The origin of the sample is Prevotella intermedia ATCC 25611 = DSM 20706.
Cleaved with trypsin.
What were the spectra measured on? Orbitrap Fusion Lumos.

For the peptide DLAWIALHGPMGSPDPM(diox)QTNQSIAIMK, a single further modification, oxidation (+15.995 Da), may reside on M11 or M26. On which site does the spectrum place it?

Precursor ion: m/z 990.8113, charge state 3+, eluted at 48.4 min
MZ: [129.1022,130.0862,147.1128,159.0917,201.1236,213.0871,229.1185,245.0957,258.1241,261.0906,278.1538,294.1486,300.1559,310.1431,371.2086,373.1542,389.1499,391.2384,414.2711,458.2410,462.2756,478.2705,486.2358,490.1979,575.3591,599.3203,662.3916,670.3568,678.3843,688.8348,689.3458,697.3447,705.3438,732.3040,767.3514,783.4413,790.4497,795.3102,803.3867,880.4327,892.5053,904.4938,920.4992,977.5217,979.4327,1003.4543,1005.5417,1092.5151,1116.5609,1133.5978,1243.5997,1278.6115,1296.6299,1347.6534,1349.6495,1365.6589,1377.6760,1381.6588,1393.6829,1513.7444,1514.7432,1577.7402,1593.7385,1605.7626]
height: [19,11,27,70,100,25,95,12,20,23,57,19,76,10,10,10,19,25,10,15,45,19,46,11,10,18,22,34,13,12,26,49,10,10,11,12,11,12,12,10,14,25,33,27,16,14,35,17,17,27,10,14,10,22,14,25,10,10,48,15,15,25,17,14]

y2 at 278.1538, y12(2+) at 697.3447 and y12 at 1393.6829: consistent with M11, not with M26. The peptide is DLAWIALHGPM(ox)GSPDPM(diox)QTNQSIAIMK, with the modification on M11.

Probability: 0.85
Fragment annotation: 201.1236 a2, 229.1185 b2, 300.1559 b3, 159.0917 imm. W, 278.1538 y2, 697.3447 y12(2+), 1393.6829 y12, 486.2358 b4, 462.2756 y4, 1005.5417 y9, 670.3568 b6, 920.4992 b8, 1133.5978 y10, 147.1128 y1, 977.5217 b9, 1577.7402 b15, 391.2384 y3, 213.0871 internal-PD, 1365.6589 b13, 904.4938 y8, 261.0906 internal-PM(diox), 662.3916 y6, 1347.6534 b13-18, 258.1241 internal-AW, 389.1499 internal-PM(diox)Q, 129.1022 y1-18, 599.3203 b5, 1514.7432 b15-64+i, 458.2410 a4, 1513.7444 b15-64, 1605.7626 y14, 892.5053 a8, 783.4413 b7, 245.0957 internal-PM(ox), 688.8348 y12-17(2+), 803.3867 y14(2+), 790.4497 y7, 130.0862 y1-17, 490.1979 internal-PM(diox)QT, 1296.6299 y11, 575.3591 y5, 732.3040 internal-PM(diox)QTNQ, 371.2086 internal-LAW